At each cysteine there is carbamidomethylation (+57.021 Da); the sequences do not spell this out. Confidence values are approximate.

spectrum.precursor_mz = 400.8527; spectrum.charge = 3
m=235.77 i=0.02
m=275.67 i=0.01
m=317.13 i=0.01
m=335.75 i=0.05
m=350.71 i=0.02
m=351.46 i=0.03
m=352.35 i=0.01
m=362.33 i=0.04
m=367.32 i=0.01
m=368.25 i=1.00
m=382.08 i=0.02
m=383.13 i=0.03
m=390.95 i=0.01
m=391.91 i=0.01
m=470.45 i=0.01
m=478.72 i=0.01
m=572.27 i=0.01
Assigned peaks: 368.25 parent-H3PO4+++
Potential peptides:
1) S[Phospho]RPET[Phospho]PLLK: firm, 99%
Formula: C46H83N13O20P2
Monoisotopic mass: 1199.5353 Da
Error: +0.8 ppm
Bond coverage: 0 of 8
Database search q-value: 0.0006

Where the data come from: The sample under study is from Arabidopsis thaliana. Recorded for this sample: material: guard cell protoplasts; extract: phosphopeptides (HAMMOC enrichment). The digestion used trypsin. Measurements were performed with LTQ Orbitrap as the instrument. Expect fragment mass errors of up to 0.5 m/z.